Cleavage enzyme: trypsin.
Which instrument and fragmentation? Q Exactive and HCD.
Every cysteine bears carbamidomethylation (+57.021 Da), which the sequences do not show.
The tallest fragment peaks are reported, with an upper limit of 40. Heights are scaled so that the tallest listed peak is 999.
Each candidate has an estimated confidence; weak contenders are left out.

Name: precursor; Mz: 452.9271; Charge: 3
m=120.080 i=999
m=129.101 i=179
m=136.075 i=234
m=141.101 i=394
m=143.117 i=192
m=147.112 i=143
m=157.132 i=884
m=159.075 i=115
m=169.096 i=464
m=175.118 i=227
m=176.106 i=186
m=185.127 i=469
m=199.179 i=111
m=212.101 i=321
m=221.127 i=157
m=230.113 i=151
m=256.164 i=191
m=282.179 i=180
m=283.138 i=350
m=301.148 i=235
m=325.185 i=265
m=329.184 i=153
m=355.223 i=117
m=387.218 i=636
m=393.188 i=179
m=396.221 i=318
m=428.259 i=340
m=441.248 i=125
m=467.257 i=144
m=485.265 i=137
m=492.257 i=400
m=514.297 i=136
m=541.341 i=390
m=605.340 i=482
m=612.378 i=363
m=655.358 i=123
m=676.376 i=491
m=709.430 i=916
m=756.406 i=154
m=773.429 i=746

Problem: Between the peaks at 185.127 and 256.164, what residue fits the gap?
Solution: The observed gap, 71.037, agrees with the residue mass of alanine (A), 71.037.

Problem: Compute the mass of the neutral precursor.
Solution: 1355.759 Da, i.e. (m/z − 1.00728) × 3.

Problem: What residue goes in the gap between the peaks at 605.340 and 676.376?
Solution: A residue mass of 71.037, that of alanine (A), matches the observed gap of 71.036.

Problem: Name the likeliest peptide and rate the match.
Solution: ALAASAVPALVM(ox)AR
Assignment confidence: 99%

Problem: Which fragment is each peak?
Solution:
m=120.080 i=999 [unassigned]
m=129.101 i=179 [unassigned]
m=136.075 i=234 [unassigned]
m=141.101 i=394 [int(PA-CO)]
m=143.117 i=192 [unassigned]
m=147.112 i=143 [unassigned]
m=157.132 i=884 [a2]
m=159.075 i=115 [int(AS)]
m=169.096 i=464 [int(PA)]
m=175.118 i=227 [y1]
m=176.106 i=186 [unassigned]
m=185.127 i=469 [b2]
m=199.179 i=111 [unassigned]
m=212.101 i=321 [int(AAS-H2O)]
m=221.127 i=157 [unassigned]
m=230.113 i=151 [int(AAS)]
m=256.164 i=191 [b3]
m=282.179 i=180 [int(PAL)]
m=283.138 i=350 [unassigned]
m=301.148 i=235 [int(AASA)]
m=325.185 i=265 [unassigned]
m=329.184 i=153 [unassigned]
m=355.223 i=117 [unassigned]
m=387.218 i=636 [y7 2+]
m=393.188 i=179 [y3]
m=396.221 i=318 [b5-H2O]
m=428.259 i=340 [y4-CH4SO]
m=441.248 i=125 [unassigned]
m=467.257 i=144 [b6-H2O]
m=485.265 i=137 [b6]
m=492.257 i=400 [y4]
m=514.297 i=136 [unassigned]
m=541.341 i=390 [y5-CH4SO]
m=605.340 i=482 [y5]
m=612.378 i=363 [y6-CH4SO]
m=655.358 i=123 [unassigned]
m=676.376 i=491 [y6]
m=709.430 i=916 [y7-CH4SO]
m=756.406 i=154 [y7-NH3]
m=773.429 i=746 [y7]

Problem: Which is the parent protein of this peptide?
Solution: Large ribosomal subunit protein uL4 (rpl4, Q54Z69, Dictyostelium discoideum), residues 125 to 138.